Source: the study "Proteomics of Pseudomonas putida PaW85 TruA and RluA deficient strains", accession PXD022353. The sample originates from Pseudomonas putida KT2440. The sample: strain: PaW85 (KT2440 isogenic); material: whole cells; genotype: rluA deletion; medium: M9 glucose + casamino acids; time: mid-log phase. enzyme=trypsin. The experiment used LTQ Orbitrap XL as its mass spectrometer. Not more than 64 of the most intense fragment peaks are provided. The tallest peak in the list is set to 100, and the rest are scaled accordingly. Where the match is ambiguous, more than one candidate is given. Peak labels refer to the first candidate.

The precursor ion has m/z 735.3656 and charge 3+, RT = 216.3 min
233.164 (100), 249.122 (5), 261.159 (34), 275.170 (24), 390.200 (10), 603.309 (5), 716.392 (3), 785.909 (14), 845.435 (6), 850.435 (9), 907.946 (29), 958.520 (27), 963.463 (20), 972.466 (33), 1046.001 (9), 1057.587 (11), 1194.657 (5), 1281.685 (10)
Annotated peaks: 233.164 -> a2, 261.159 -> b2, 275.170 -> y3, 390.200 -> b3, 603.309 -> y6, 716.392 -> y7, 785.909 -> y15(2+), 845.435 -> y8, 850.435 -> y16(2+), 907.946 -> b16(2+), 958.520 -> y9, 963.463 -> y18-H2O(2+), 972.466 -> y18(2+), 1046.001 -> y19(2+), 1057.587 -> y10, 1194.657 -> y11, 1281.685 -> y12
Rank 1: LFEN(deam)EAAFSHVLELNVDGAK (low) or LFEN(deam)EAAFSHVIELNVDGAK (low)
The sequence fits with Ile and with Leu.
Precursor neutral mass: 2203.075 Da